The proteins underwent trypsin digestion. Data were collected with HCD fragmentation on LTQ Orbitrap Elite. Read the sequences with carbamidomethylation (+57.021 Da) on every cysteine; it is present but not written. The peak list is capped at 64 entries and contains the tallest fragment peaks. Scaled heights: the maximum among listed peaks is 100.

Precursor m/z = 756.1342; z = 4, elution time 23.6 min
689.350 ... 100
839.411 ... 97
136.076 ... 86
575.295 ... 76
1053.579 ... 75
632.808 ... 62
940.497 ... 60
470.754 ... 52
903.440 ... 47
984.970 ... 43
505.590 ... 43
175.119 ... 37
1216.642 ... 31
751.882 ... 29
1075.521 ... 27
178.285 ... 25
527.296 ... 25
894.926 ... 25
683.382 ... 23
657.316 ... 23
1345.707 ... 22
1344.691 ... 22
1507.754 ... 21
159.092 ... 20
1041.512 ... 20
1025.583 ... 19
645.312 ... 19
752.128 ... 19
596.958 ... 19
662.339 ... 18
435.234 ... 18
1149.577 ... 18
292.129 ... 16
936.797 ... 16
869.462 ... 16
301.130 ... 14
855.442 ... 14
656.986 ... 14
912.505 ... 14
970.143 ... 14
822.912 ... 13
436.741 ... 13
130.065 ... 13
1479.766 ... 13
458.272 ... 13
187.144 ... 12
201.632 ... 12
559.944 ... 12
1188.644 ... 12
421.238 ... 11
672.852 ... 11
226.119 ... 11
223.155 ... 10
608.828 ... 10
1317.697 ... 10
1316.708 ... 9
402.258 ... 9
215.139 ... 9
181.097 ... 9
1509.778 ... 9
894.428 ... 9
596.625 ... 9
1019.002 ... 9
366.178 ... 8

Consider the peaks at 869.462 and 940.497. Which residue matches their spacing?
Between the peaks lies a gap of 71.035, matching alanine (A), for which the residue mass is 71.037.

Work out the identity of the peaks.
175.119 y1; 402.258 y3; 201.632 y3++; 662.339 y5; 436.741 y7++; 1149.577 y9; 575.295 y9++; 632.808 y10++; 689.350 y11++; 505.590 y12+++; 839.411 y13++; 559.944 y13+++; 903.440 y14++; 984.970 y15++; 656.986 y15+++; 1041.512 y16++; 970.143 y23+++; 215.139 b2; 458.272 b4; 683.382 b6; 869.462 b7; 435.234 b7++; 940.497 b8; 470.754 b8++; 1053.579 b9; 527.296 b9++; 1216.642 b10; 608.828 b10++; 1344.691 b11; 672.852 b11++; 1507.754 b12; 822.912 b13++; 1075.521 b17++; 645.312 y5-NH3; 855.442 y7-NH3; 894.428 y14-H2O++; 894.926 y14-NH3++; 187.144 a2; 912.505 a8; 1025.583 a9; 1188.644 a10; 1316.708 a11; 1479.766 a12; 751.882 prec-NH3++++; 226.119 PQ internal; 292.129 YQ internal; 301.130 YH internal; 366.178 HID internal; 136.076 immonium Y; 159.092 immonium W; 657.316 y15+++ isotope; 752.128 prec-NH3++++ isotope

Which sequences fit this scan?
LTSRPQWALYQYHIDYNPLMEARR (high, 99%)

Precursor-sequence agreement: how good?
The theoretical m/z is 756.1343, which gives an error of -0.1 ppm.